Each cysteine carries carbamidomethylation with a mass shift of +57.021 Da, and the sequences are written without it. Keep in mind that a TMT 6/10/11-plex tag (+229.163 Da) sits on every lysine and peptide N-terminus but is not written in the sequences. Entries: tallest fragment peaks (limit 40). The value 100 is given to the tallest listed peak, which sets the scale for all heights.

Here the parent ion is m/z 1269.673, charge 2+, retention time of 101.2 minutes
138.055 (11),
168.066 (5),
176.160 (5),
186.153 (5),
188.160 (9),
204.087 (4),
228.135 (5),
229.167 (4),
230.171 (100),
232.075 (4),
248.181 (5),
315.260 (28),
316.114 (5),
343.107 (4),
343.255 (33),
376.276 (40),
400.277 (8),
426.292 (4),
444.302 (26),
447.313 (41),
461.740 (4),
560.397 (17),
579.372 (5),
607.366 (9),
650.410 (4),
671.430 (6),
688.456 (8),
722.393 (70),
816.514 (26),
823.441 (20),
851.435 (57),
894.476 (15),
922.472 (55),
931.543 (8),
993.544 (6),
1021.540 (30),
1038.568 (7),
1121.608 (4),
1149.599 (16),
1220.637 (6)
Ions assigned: y1+ 376.276; y2+ 447.313; y3+ 560.397; y4+ 688.456; y6+ 816.514; y7+ 931.543; b1+ 343.255; b2+ 444.302; b3+ 607.366; b4+ 722.393; b5+ 851.435; b6+ 922.472; b7+ 1021.540; b8+ 1149.599; b9+ 1220.637; y4-NH3+ 671.430; b2-H2O+ 426.292; a1+ 315.260; a3+ 579.372; a5+ 823.441; a6+ 894.476; a7+ 993.544; a8+ 1121.608; int. VQ 228.135; int. AC 232.075; int. DEA 316.114; intact tag 230.171
Likeliest peptide: LTYDEAVQACLNDGAQIAK [firm, 99%]
PTMs: only the fixed ones
Calculated monoisotopic mass: 2537.3201 Da
Matched intensity: 90%
Bonds covered: 15 of 18
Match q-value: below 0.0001
Protein: Hyaluronan and proteoglycan link protein 1 (Hapln1, Q9QUP5)
Neutral mass: 2537.331 Da
Order taken from the database: C10-N12, G14-A15

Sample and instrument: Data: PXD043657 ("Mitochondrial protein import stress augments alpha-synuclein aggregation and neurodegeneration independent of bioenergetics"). This one is from Mus musculus. Mouse model of Parkinson disease expressing A53T alpha-synuclein was compared with the same model carrying a mild mitochondrial protein import clogger (Ant1 mutant). Detergent-insoluble fractions of spinal cord were analysed by TMT proteomics to find co-aggregating mitochondrial proteins. The sample: material: spinal cord, Triton X-100 insoluble fraction; extract: 0.5% Triton X-100 insoluble fraction. Peptides were generated by digestion with trypsin. Mass spectrometer used: Orbitrap Fusion Lumos.